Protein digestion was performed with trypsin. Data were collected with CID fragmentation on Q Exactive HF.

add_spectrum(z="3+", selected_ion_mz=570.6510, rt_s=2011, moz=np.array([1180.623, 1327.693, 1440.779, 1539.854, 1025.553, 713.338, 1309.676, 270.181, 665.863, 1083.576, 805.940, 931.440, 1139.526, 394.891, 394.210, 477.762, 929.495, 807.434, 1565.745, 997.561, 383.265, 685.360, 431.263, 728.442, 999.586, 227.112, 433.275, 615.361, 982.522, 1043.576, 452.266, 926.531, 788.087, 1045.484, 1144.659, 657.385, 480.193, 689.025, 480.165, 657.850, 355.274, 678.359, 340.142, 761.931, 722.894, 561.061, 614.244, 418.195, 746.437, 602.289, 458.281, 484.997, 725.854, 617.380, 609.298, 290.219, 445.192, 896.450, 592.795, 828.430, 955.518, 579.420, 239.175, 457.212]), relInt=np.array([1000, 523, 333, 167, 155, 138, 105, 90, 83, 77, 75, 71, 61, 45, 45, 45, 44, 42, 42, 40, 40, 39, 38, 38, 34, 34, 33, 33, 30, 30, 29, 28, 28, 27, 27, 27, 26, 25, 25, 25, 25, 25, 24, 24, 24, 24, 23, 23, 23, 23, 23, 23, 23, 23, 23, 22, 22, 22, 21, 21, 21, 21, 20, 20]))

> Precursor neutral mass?
Take the m/z, subtract 1.00728, multiply what remains by 3, and you get 1708.931 Da.

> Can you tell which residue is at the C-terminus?
The residue is histidine (H).

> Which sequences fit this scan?
  VAVLFPTLRPGGFQAH [99%]

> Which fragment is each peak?
y2+ at 227.112; y7+ at 713.338; y9+ at 982.522; y10+ at 1083.576; y11+ at 1180.623; y12+ at 1327.693; y13+ at 1440.779; y14+ at 1539.854; y15++ at 805.940; b3+ at 270.181; b4+ at 383.265; b7+ at 728.442; y12-H2O+ at 1309.676; a4+ at 355.274; internal AVLF at 431.263

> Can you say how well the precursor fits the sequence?
The error is -5.9 ppm relative to the theoretical m/z of 570.6544.

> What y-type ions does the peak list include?
y2, y7, y9, y10, y11, y12, y13, y14 and y15.